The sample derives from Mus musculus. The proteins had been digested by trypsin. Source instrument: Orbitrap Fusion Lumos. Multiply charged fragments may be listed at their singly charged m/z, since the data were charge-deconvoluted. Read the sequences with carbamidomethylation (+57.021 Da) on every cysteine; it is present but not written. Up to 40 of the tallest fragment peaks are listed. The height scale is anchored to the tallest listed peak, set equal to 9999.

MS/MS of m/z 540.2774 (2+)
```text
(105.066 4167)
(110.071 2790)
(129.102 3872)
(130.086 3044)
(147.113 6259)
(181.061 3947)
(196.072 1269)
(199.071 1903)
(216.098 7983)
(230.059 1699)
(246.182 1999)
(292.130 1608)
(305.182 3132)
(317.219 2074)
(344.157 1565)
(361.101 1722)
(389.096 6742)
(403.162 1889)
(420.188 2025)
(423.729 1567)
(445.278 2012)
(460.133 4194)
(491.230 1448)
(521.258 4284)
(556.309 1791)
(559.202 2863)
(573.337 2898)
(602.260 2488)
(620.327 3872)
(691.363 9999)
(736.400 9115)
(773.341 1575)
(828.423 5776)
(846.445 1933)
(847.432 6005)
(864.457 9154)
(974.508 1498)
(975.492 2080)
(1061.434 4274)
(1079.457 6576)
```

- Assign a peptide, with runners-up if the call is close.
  {"SQQYQQAVK": "99%"}

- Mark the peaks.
    864.457 y7
  736.400 y6
  216.098 b2
  147.113 y1
  847.432 y7-NH3
  129.102 y1-H2O
  130.086 y1-NH3
  573.337 y5
  975.492 y8-NH3
  317.219 y3
  420.188 QQY internal
  445.278 y4
  246.182 y2
  199.071 b2-NH3
  556.309 y5-NH3
  344.157 b3

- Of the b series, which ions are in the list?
  b2 and b3.